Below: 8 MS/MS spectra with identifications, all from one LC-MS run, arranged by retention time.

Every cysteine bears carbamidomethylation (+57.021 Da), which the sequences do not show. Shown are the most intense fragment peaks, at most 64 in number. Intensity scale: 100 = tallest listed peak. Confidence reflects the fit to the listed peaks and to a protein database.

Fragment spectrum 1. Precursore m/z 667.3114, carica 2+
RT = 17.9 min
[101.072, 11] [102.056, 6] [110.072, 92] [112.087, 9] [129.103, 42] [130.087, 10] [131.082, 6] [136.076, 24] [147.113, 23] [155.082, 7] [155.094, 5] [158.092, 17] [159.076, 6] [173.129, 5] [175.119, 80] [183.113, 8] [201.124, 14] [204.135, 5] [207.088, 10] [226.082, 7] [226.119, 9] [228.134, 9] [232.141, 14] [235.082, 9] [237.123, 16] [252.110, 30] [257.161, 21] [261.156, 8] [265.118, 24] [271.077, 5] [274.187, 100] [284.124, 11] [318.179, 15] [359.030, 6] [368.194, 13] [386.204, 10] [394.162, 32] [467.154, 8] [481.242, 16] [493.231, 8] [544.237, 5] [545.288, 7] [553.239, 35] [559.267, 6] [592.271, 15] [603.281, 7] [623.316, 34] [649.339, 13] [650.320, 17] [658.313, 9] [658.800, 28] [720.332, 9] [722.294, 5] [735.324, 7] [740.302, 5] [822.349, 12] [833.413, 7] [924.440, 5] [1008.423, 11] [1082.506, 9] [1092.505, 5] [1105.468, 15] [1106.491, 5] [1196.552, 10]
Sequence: HNGTGGESIYGNK (prob. 99%)
Modifications: none; Precursor mass error: +1.8 ppm; Share of listed intensity explained: 35%; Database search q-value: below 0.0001; Source protein: Peptidyl-prolyl cis-trans isomerase 1 (cyn-1, P52009); Neutral mass: 1332.608 Da; Stretches of unproven order: G3-T4, G5-S8
Peak annotations:
110.072	immonium H
129.103	y1-H2O+
252.110	b2+
658.800	prec-NH3++
136.076	immonium Y
147.113	y1+
481.242	y4+
318.179	y3+
130.087	y1-NH3+
1196.552	y12+
1082.506	y11+
658.313	prec-H2O++
235.082	b2-NH3+
261.156	y2+
493.231	ESIY internal
102.056	immonium E
740.302	b8+
722.294	b8-H2O+
924.440	y9+
Another precursor seems to contribute: INPGESGCTQNR [z=2] - y1+ 175.119, b2+ 228.134, y6+ 735.324, y7+ 822.349, y9+ 1008.423, y10+ 1105.468

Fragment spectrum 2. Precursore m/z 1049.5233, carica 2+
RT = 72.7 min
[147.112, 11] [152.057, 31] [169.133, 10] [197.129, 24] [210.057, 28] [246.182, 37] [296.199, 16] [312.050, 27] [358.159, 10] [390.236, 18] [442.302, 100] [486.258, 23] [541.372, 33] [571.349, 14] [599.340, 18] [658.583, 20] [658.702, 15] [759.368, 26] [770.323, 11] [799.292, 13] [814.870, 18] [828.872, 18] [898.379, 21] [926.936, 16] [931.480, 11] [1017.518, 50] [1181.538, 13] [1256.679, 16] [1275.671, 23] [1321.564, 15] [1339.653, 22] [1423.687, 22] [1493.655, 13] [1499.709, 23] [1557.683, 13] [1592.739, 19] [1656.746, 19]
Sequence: KLEDICPSTHNM(+15.99)DVPVVK (prob. 90%)
Modifications: oxidation on M12; Precursor mass error: +4.1 ppm; Share of listed intensity explained: 65%; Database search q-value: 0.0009; Neutral mass: 2097.032 Da; Stretches of unproven order: K1-D4, P7-D13, P15-V16
Peak annotations:
442.302	y4+
1017.518	prec-CH4SO++
246.182	y2+
541.372	y5+
759.368	b6+
197.129	VP internal
1499.709	y13+
486.258	b4+
1275.671	y12-CH4SO+
1339.653	y12+
1592.739	b14-CH4SO+
1656.746	b14+
599.340	b5+
828.872	b14++
296.199	VPV internal
926.936	b16++
571.349	a5+
1557.683	b13+
147.112	y1+
770.323	b13-H2O++
358.159	LED internal
169.133	VP-CO internal

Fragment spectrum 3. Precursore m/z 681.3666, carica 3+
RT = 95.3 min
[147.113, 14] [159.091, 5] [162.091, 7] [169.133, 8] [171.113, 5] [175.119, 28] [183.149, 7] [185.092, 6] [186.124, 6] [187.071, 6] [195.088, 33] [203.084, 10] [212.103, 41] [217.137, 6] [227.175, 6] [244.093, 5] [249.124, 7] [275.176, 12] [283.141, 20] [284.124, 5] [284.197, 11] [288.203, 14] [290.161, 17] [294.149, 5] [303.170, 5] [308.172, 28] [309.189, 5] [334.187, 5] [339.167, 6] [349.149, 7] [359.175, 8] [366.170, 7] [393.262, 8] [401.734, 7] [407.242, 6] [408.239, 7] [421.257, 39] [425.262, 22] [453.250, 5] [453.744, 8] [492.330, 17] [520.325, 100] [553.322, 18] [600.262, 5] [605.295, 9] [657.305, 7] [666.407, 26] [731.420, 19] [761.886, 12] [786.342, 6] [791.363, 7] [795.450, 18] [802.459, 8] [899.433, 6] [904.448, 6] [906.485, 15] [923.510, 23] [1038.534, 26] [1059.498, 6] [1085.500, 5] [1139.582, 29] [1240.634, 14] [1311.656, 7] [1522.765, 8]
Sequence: HGLLVPNATTDQELQHLR (prob. 99%)
Modifications: none; Precursor mass error: +3.7 ppm; Share of listed intensity explained: 77%; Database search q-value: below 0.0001; Source protein: Eukaryotic translation initiation factor 6 (eif-6, O62106); Neutral mass: 2041.078 Da; Stretches of unproven order: H1-G2
Peak annotations:
520.325	b5+
212.103	PN internal
421.257	b4+
195.088	b2+
1139.582	y9+
308.172	b3+
175.119	y1+
1038.534	y8+
666.407	y5+
923.510	y7+
425.262	y3+
283.141	PNA internal
731.420	b7+
795.450	y6+
553.322	y4+
492.330	a5+
290.161	b3-H2O+
906.485	y7-NH3+
288.203	y2+
1240.634	y10+
761.886	y13++
284.197	GLL internal
802.459	b8+
1522.765	y13+
393.262	a4+
453.744	y7-NH3++
1311.656	y11+
401.734	b8++
408.239	y3-NH3+
227.175	LL internal
600.262	PNATTD internal
309.189	b6++
171.113	GL internal
244.093	DQ internal
453.250	y7-H2O++

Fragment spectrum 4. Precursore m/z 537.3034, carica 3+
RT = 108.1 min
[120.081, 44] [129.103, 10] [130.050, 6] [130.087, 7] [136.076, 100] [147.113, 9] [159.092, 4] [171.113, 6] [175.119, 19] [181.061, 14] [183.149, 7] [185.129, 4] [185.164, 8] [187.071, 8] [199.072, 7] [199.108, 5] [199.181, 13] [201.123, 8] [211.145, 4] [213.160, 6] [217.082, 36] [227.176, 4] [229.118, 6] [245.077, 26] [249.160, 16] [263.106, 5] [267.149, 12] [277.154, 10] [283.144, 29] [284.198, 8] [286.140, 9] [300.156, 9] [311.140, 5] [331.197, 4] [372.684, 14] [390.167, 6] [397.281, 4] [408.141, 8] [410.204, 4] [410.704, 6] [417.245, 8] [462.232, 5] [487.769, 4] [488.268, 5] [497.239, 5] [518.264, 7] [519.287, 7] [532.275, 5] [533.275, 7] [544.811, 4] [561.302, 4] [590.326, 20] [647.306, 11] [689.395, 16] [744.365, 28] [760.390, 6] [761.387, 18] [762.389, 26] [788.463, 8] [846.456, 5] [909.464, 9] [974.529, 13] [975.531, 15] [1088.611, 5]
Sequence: VIAIIAEGVPENQTR (prob. 90%)
Modifications: none; Precursor mass error: +3.0 ppm; Share of listed intensity explained: 14%; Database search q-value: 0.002; Neutral mass: 1608.888 Da; Stretches of unproven order: V1-I2, I5-V9, N12-T14
Peak annotations:
744.365	y6+
175.119	y1+
372.684	y6++
647.306	y5+
284.198	b3+
185.164	a2+
518.264	y4+
213.160	b2+
397.281	b4+

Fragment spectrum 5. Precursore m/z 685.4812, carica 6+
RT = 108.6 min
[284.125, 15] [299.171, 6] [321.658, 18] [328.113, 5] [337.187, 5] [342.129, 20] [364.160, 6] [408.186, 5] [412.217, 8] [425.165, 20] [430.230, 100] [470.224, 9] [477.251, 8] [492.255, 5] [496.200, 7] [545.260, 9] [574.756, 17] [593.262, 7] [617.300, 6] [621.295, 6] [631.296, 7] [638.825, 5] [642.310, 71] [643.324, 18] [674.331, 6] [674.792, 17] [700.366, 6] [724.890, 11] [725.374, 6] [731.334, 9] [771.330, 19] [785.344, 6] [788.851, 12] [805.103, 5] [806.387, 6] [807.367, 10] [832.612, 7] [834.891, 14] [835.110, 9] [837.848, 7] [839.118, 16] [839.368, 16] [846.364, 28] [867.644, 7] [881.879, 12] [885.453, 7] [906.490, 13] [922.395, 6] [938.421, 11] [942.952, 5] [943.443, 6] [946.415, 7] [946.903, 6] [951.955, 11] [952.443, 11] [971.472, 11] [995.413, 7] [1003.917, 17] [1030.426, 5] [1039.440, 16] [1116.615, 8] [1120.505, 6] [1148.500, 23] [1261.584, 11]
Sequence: KPEDWDEREYIDDAEDAKPEDWEKPEHIPDPDAK (prob. 90%)
Modifications: none; Precursor mass error: +3.4 ppm; Share of listed intensity explained: 61%; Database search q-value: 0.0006; Source protein: Calreticulin (crt-1, P27798); Neutral mass: 4106.844 Da; Stretches of unproven order: K1-D4, W5-D6, E7-E9, P19-I28, P31-K34
Peak annotations:
430.230	y4+
642.310	y6+
846.364	b13++
425.165	PDPD internal
342.129	PED internal
771.330	b6+
321.658	y6++
1003.917	b16++
674.792	b10++
1039.440	b17++
284.125	PDA internal
881.879	b14++
788.851	b12++
951.955	y16++
470.224	b4+
731.334	b11++
545.260	y5+
412.217	y4-H2O+
946.415	b15++
995.413	b16-NH3++
593.262	b9++
837.848	b13-NH3++
943.443	y16-NH3++
364.160	PEH internal
785.344	PEDWEK internal
806.387	y21+++
492.255	KPEH internal
328.113	DPD internal
942.952	y16-H2O++
337.187	b3-H2O+
1030.426	b17-H2O++

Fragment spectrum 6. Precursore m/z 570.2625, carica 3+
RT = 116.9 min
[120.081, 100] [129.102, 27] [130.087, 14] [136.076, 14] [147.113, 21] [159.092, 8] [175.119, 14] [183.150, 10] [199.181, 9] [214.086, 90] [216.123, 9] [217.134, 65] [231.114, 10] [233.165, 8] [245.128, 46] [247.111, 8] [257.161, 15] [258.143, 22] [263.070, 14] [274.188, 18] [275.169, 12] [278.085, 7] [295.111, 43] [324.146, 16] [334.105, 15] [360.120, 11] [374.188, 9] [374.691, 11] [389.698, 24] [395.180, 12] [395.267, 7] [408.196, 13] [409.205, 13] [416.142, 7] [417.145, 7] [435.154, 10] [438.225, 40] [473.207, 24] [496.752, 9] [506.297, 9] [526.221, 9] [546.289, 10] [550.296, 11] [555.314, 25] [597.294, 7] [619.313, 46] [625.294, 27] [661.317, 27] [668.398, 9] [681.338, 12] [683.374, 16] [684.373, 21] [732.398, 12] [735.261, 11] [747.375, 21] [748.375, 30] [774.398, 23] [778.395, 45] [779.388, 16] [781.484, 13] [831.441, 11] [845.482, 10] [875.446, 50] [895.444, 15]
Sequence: M(+15.99)DATANDVPPMFEVR (prob. 99%)
Modifications: oxidation on M1; Precursor mass error: +3.5 ppm; Share of listed intensity explained: 31%; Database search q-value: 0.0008; Source protein: Protein disulfide-isomerase (pdi-3, G5ED07); Neutral mass: 1707.766 Da; Stretches of unproven order: M1-D2, A5-D7, F12-E13
Peak annotations:
120.081	immonium F
875.446	y7+
778.395	y6+
438.225	y7++
389.698	y6++
274.188	y2+
257.161	y2-NH3+
334.105	b3+
263.070	b2+
175.119	y1+
409.205	DVPP internal
681.338	y5+
735.261	b7+
550.296	y4+
435.154	b4+
417.145	b4-H2O+

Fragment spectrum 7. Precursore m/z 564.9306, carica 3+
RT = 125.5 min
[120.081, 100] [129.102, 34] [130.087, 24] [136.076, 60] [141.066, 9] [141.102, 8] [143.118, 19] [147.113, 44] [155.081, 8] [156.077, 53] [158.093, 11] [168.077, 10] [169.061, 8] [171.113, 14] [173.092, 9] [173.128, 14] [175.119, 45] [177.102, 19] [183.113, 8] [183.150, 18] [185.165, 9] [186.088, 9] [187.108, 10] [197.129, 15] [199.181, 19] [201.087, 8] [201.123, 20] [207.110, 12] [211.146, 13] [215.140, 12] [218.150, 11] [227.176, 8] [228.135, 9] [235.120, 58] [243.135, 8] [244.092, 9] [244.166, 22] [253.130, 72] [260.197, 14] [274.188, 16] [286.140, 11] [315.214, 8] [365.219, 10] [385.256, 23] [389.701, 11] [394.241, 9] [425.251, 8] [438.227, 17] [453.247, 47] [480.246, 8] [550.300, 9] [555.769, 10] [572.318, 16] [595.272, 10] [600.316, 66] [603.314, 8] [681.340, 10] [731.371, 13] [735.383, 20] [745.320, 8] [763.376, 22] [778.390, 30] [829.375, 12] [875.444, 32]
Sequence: MDATANDVPPMFEVR (prob. 90%)
Modifications: none; Precursor mass error: +3.1 ppm; Share of listed intensity explained: 22%; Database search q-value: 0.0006; Source protein: Protein disulfide-isomerase (pdi-3, G5ED07); Neutral mass: 1691.770 Da; Stretches of unproven order: M1-V8, F12-E13
Peak annotations:
120.081	immonium F
175.119	y1+
875.444	y7+
778.390	y6+
438.227	y7++
274.188	y2+
158.093	y1-NH3+
389.701	y6++
681.340	y5+
550.300	y4+

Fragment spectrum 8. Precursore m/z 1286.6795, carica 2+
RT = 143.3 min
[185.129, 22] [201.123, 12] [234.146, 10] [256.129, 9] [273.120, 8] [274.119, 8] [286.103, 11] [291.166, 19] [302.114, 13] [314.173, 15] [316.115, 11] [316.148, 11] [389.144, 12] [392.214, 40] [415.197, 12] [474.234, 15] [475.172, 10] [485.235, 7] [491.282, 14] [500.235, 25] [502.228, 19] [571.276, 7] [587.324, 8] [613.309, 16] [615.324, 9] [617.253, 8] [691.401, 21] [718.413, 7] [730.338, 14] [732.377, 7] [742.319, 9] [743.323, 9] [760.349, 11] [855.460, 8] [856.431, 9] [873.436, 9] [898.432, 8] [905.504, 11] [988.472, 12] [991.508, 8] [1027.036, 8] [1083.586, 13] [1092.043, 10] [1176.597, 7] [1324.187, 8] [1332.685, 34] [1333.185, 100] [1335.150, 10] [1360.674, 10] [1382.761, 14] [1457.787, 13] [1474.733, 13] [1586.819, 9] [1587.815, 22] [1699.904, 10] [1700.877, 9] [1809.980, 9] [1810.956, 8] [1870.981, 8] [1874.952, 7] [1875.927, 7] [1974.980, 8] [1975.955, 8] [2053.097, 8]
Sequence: VINDNFGIIEGLMTTVHAVTATQK (prob. 90%)
Modifications: none; Precursor mass error: +3.0 ppm; Share of listed intensity explained: 13%; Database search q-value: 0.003; Neutral mass: 2571.344 Da; Stretches of unproven order: V1-G7, G11-V16, A18-K24
Peak annotations:
1382.761	y13-H2O+
1457.787	y14+
760.349	b7+
1699.904	y16+
743.323	b7-NH3+
873.436	b8+
1586.819	y15+
856.431	b8-NH3+
1700.877	b16-NH3+
855.460	y8+
718.413	y7+

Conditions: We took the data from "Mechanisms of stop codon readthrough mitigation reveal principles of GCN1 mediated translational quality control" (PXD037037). The study's record names Caenorhabditis elegans and Homo sapiens. Digestion enzyme: trypsin. Instrument: Q Exactive HF (fragmentation by HCD).